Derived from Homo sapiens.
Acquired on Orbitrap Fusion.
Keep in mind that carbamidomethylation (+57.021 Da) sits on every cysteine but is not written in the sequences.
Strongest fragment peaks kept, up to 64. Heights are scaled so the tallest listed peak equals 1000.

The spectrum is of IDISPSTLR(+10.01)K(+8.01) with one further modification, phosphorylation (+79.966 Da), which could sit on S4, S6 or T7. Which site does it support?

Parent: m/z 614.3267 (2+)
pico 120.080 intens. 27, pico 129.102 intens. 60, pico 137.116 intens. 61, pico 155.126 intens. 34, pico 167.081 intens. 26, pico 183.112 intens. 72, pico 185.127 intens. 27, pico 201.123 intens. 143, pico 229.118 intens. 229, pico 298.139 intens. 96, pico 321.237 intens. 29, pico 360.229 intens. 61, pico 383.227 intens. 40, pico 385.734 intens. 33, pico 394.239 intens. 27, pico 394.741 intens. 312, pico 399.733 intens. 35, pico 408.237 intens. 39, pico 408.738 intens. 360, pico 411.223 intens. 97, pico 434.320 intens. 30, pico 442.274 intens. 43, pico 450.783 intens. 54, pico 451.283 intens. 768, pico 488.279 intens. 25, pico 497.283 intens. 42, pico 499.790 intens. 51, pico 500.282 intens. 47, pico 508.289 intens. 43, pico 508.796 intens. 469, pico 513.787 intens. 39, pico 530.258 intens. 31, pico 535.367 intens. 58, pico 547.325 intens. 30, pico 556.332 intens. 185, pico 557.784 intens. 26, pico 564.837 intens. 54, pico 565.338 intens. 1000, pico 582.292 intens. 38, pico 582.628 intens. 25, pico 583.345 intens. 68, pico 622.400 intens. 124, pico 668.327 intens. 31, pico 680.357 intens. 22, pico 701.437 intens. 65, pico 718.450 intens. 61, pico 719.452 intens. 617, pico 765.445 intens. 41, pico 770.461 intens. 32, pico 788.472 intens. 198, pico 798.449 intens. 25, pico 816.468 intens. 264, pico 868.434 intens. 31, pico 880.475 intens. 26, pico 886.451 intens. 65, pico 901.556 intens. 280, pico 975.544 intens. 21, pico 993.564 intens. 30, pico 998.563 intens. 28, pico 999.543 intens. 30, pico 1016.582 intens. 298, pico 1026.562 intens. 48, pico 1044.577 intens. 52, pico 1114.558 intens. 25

The residue carrying it is S4: IDIS(+79.97)PSTLR(+10.01)K(+8.01). Judged by y6^2 at 360.229, y5 at 622.400 and y6 at 719.452, the fit is to S4 and not to S6. Looking at y6^2 at 360.229, y5 at 622.400 and y6 at 719.452, the match is with S4, not with T7.

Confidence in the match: confident, 99%
Peak identities:
y1: 155.13
y2: 321.24
y3: 434.32
y4: 535.37
y5: 622.40
y6: 719.45
y6^2: 360.23
y7: 886.45
y8: 999.54
y9: 1114.56
y9^2: 557.78
b2: 229.12
y1-H2O: 137.12
y6-H2O: 701.44
y7-H3PO4: 788.47
y7-H2O: 868.43
y7-H3PO4^2: 394.74
y8-H3PO4: 901.56
y8-H3PO4^2: 451.28
y9-H3PO4: 1016.58
y9-H3PO4^2: 508.80
b4-H3PO4: 411.22
b9-H3PO4: 975.54
b9-H3PO4^2: 488.28
a2: 201.12
prec-H3PO4^2: 565.34